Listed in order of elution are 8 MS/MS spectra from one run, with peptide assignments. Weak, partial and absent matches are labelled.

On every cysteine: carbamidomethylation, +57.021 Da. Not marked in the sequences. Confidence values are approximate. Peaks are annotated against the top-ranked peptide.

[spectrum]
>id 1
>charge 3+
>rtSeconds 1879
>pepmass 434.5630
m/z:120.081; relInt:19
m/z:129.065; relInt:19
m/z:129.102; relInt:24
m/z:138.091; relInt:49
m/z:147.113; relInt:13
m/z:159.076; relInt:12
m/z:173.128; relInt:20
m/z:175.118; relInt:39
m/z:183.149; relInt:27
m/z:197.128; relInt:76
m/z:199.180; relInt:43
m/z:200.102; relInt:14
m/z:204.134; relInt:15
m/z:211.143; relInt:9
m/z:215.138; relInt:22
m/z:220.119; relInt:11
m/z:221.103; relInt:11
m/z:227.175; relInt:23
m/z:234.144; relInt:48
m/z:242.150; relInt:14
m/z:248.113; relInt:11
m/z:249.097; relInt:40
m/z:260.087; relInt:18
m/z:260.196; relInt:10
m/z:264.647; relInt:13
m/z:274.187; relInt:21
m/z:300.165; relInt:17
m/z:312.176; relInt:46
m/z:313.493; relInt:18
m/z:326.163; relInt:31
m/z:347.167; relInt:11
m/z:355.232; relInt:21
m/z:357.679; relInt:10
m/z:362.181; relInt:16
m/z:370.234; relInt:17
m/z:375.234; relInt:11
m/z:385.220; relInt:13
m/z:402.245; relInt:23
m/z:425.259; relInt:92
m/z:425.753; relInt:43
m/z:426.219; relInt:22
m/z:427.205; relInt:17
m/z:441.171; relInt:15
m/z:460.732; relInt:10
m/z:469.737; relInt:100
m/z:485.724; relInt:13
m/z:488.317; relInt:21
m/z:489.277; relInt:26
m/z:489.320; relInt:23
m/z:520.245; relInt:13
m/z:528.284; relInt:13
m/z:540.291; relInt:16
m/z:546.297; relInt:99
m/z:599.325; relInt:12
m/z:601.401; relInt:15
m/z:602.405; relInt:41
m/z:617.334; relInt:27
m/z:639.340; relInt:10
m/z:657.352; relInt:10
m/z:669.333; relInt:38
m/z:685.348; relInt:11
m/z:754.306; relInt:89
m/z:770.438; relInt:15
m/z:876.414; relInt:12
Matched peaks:
175.118 → y1
274.187 → y2
402.245 → y3
489.277 → y4
546.297 → y5
617.334 → y6
876.414 → y9
227.175 → b2
355.232 → b3
685.348 → b7
385.220 → y3-NH3
528.284 → y5-H2O
264.647 → y5-H2O++
599.325 → y6-H2O
300.165 → y6-H2O++
357.679 → y7-H2O++
199.180 → a2
657.352 → a7
260.087 → int. SGD
Candidate peptides:
1. LLQASGDAGSQVR, probability 99%

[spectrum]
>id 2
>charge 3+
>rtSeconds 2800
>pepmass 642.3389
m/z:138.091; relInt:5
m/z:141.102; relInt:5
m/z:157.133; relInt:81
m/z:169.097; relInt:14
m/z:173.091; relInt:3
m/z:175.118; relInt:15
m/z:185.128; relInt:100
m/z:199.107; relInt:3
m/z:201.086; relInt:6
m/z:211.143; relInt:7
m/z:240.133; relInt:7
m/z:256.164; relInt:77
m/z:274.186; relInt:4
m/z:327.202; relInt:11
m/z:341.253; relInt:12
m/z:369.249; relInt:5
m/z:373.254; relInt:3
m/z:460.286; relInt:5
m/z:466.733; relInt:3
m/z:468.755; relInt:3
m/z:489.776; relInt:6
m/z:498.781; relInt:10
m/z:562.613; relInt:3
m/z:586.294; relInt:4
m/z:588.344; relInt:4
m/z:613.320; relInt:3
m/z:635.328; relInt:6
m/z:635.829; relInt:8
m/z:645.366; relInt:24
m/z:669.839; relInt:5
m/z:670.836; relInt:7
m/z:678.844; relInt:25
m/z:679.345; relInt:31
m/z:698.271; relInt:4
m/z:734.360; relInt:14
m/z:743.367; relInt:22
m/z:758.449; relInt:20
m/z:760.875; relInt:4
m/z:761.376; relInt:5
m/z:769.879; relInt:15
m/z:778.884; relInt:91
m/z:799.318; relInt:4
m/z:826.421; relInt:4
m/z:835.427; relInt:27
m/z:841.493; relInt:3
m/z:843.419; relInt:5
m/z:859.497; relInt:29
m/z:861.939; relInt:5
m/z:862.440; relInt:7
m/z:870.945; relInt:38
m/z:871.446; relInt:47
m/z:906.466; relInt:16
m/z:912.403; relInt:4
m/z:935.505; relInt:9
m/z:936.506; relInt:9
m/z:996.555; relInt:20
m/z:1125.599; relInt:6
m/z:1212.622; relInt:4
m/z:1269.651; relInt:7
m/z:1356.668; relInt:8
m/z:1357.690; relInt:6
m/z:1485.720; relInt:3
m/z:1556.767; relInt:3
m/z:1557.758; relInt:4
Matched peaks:
175.118 → y1
274.186 → y2
373.254 → y3
460.286 → y4
588.344 → y5
645.366 → y6
758.449 → y7
859.497 → y8
996.555 → y9
498.781 → y9++
1125.599 → y10
1212.622 → y11
1269.651 → y12
635.328 → y12++
678.844 → y13++
1485.720 → y14
743.367 → y14++
1556.767 → y15
778.884 → y15++
835.427 → y16++
870.945 → y17++
906.466 → y18++
185.128 → b2
256.164 → b3
369.249 → b4
826.421 → b17++
841.493 → y8-H2O
489.776 → y9-H2O++
669.839 → y13-H2O++
734.360 → y14-H2O++
769.879 → y15-H2O++
861.939 → y17-H2O++
157.133 → a2
341.253 → a4
173.091 → int. AE-CO
201.086 → int. AE
327.202 → int. AAIA
635.829 → y12++ isotope
679.345 → y13++ isotope
862.440 → y17-H2O++ isotope
871.446 → y17++ isotope
1557.758 → y15 isotope
Candidate peptides:
1. LAAIAESGSEHTLGQSVVR, probability 99%

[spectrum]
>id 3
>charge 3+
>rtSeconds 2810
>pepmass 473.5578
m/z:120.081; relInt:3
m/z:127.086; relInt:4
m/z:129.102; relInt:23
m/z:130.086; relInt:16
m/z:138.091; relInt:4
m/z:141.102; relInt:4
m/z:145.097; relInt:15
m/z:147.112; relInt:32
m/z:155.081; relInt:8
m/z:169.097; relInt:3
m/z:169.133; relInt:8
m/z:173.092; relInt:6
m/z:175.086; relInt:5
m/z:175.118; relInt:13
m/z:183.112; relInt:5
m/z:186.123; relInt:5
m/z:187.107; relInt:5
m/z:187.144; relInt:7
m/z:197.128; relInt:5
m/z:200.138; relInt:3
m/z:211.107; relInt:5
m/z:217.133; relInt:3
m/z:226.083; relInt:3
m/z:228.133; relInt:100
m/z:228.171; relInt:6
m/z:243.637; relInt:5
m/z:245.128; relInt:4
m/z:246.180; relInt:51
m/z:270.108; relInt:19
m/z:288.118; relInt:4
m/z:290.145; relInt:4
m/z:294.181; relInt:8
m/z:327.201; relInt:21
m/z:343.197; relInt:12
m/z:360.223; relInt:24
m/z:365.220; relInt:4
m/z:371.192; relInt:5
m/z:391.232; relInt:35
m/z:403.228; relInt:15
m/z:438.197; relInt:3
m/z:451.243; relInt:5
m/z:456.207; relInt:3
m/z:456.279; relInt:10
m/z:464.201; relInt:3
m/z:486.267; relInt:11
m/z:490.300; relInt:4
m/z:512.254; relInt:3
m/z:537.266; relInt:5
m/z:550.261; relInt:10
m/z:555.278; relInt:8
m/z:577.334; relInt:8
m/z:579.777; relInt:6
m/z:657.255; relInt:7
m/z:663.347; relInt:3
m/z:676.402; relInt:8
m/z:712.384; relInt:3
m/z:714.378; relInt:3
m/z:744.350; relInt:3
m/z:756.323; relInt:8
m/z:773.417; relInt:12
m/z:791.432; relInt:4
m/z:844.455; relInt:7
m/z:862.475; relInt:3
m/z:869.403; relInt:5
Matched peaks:
175.118 → y1
290.145 → y2
403.228 → y3
550.261 → y4
663.347 → y5
197.128 → b2
294.181 → b3
365.220 → b4
512.254 → b5
756.323 → b7
869.403 → b8
486.267 → y4-CH4SO
714.378 → y6-CH4SO
169.133 → a2
Candidate peptides:
1. VPPAM[Oxidation]EDLM[Oxidation]IDR, probability 90%

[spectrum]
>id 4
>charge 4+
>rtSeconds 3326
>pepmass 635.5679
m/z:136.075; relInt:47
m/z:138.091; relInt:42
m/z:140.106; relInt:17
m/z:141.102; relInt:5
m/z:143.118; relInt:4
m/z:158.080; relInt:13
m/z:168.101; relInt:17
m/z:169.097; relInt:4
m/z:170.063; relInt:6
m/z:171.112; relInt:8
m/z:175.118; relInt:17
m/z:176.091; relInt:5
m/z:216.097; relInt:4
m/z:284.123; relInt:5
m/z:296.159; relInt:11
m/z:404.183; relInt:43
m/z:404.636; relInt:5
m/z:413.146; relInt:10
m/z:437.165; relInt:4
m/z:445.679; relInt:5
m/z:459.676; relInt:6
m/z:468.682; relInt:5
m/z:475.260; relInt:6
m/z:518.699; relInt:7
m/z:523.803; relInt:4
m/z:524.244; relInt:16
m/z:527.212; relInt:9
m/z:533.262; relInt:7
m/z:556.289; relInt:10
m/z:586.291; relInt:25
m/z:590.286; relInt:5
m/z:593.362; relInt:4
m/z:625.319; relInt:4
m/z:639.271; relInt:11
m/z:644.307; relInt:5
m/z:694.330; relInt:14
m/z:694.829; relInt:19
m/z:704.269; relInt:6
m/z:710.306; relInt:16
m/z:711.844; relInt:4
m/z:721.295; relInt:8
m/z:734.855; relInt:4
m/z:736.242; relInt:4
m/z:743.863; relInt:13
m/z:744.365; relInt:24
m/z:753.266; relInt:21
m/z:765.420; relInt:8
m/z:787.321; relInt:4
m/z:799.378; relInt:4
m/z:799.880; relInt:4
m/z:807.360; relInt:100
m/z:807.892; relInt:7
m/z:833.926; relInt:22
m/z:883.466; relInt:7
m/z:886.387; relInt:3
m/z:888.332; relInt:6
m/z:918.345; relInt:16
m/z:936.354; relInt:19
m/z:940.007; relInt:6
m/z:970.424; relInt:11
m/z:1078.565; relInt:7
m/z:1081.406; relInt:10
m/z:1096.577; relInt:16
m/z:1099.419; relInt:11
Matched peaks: no ion series assigned
Candidate peptides: unidentified

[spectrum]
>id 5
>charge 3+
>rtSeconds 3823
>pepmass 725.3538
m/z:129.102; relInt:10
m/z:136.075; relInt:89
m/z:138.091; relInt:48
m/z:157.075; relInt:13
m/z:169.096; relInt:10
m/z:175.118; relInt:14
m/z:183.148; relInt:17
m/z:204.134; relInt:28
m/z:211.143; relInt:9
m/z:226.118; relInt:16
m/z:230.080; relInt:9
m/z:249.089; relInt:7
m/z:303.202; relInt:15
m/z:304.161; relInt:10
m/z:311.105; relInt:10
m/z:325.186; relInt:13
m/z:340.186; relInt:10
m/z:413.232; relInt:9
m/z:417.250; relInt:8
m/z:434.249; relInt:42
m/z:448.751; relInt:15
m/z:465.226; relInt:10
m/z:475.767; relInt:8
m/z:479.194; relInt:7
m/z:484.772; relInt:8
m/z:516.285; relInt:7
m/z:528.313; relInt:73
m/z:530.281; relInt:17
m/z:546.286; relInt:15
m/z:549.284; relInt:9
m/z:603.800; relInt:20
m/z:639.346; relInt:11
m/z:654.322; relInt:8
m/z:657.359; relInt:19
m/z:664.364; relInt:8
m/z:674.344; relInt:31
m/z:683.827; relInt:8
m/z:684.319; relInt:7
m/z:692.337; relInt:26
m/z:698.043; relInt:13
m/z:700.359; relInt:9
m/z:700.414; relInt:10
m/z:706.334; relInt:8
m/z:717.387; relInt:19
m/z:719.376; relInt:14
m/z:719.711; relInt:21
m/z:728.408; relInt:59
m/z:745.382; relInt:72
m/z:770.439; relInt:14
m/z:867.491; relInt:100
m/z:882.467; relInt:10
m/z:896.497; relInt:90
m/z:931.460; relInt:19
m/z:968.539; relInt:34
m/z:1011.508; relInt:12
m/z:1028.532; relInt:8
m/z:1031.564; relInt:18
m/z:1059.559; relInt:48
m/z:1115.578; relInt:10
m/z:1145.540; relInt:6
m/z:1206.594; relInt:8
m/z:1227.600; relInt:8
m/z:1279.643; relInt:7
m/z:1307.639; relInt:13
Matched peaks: no ion series assigned
Candidate peptides: no confident match
Some peaks fit a peptide that may have been co-isolated: YPRPTLPAYM[Oxidation]TPIEPQVGK (3+, m/z 725.38): y2 204.134, y3 303.202, y5 528.313, y6 657.359, b6 728.408, y7 770.439, y8 867.491, b8 896.497, y9 968.539, b9 1059.559, y10 1115.578, b10 1206.594, b11 1307.639

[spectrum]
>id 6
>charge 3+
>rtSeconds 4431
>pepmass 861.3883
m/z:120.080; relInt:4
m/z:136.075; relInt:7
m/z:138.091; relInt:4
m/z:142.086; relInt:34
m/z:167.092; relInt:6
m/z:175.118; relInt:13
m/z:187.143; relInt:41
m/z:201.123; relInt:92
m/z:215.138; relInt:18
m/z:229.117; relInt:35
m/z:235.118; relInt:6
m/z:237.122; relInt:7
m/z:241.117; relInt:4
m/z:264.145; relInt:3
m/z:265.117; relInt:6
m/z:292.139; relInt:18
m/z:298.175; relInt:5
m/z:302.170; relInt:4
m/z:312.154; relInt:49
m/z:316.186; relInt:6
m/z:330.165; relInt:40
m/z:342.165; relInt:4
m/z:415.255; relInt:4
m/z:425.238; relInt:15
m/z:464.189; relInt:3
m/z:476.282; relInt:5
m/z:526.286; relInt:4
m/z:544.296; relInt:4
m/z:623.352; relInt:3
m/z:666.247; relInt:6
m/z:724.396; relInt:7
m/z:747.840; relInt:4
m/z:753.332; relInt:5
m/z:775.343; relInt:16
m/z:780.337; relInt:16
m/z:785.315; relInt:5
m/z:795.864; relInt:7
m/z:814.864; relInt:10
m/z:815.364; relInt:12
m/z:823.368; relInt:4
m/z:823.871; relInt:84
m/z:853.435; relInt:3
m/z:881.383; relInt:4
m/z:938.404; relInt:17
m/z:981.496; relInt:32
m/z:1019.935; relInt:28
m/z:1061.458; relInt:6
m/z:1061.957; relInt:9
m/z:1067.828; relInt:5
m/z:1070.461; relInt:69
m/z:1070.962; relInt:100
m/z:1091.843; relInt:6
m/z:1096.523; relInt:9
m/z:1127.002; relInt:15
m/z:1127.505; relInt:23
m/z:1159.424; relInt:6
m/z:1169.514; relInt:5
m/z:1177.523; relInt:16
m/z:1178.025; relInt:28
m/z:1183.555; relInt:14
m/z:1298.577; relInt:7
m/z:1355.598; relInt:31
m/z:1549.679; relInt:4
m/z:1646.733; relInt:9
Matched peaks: no ion series assigned
Candidate peptides: no peptide assigned

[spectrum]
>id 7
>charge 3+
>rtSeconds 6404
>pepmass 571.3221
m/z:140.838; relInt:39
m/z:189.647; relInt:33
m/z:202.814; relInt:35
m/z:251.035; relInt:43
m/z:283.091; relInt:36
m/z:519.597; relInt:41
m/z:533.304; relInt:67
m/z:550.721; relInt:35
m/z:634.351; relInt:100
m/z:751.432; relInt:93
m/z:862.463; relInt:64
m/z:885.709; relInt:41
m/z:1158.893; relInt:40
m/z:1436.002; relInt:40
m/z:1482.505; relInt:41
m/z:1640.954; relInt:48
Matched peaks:
533.304 → y5
634.351 → y6
862.463 → y8
751.432 → b8
Candidate peptides:
1. LPDVAGVVVEVTALSSR, probability 90%

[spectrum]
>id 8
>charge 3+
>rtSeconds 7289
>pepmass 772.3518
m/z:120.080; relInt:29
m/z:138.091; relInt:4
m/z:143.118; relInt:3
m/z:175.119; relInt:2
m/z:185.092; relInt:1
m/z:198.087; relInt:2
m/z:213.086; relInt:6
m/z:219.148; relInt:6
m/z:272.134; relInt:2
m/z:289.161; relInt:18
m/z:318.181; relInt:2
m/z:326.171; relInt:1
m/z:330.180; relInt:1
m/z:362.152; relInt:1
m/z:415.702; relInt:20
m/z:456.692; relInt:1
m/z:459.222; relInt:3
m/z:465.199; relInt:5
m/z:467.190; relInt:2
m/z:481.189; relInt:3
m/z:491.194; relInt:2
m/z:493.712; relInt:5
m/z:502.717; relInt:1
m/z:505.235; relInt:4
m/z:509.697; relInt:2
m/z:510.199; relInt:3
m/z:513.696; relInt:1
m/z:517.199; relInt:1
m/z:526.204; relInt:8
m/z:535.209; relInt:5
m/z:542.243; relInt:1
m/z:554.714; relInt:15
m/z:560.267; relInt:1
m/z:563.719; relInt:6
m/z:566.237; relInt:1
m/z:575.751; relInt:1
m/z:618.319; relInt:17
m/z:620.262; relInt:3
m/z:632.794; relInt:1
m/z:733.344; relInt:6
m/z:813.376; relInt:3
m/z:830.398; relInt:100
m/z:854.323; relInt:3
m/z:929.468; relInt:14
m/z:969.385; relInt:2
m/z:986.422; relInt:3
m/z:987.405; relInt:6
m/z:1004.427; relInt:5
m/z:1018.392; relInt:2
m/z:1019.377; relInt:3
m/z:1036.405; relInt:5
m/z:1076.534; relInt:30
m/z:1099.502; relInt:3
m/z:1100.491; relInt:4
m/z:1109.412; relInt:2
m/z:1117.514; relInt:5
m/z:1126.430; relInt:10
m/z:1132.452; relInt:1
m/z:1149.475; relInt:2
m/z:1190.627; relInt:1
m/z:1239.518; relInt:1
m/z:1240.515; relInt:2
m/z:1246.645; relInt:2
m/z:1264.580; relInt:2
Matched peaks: no ion series assigned
Candidate peptides: no confident match

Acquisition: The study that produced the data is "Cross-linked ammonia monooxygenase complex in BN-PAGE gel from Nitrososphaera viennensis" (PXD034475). The sample was taken from Nitrososphaera viennensis EN76. Digested with trypsin. The instrument was Q Exactive HF, and the fragmentation method was HCD.